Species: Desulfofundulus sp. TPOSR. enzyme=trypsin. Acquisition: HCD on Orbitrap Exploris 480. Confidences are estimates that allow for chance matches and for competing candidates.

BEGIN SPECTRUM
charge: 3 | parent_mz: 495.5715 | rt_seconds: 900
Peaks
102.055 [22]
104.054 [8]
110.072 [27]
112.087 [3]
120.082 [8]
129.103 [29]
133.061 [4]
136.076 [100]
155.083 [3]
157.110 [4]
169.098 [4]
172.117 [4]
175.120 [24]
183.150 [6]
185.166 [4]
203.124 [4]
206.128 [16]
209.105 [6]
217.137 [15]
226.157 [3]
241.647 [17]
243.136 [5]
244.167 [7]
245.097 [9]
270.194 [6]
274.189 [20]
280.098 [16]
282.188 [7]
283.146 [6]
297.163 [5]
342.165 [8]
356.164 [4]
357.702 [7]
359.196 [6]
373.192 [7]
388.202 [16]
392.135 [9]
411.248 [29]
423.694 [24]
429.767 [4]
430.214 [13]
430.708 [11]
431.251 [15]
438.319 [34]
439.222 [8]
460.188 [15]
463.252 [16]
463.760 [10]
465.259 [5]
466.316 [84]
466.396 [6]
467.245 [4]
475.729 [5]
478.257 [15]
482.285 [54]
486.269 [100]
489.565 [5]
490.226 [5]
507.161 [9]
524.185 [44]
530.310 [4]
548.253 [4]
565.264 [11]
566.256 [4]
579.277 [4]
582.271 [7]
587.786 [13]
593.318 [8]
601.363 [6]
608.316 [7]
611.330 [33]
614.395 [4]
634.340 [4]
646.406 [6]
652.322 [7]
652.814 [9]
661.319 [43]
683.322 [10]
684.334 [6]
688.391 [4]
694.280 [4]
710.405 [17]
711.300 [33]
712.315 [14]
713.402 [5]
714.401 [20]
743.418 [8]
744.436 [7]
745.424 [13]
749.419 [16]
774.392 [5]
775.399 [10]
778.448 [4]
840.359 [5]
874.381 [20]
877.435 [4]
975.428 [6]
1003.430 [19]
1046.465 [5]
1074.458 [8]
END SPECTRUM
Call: YFRDEYEAHVR, 99%
Modifications: none; Theoretical neutral mass: 1483.6844 Da; Error: +5.5 ppm; Cleavages seen: 10 of 10; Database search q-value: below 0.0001; Measured neutral mass: 1483.693 Da; Order not shown by the fragments: none
Matched peaks: y1 (175.120); y2 (274.189); y3 (411.248); y3++ (206.128); y4 (482.285); y4++ (241.647); y5 (611.330); y6 (774.392); y9++ (587.786); y10++ (661.319); b3 (467.245); b4 (582.271); b5++ (356.164); b6 (874.381); b7 (1003.430); b8 (1074.458); y1-H2O (157.110); y4-NH3 (465.259); y5-H2O (593.318); y5-H2O++ (297.163); y9-NH3++ (579.277); y10-H2O++ (652.322); y10-NH3++ (652.814); b5-NH3 (694.280); a2 (283.146); a7 (975.428); a8 (1046.465); precursor-H2O+++ (489.565); internal FRDE (548.253); Imm-E (102.055); Imm-H (110.072); Imm-R-NH3 (112.087); Imm-F (120.082); Imm-Y (136.076)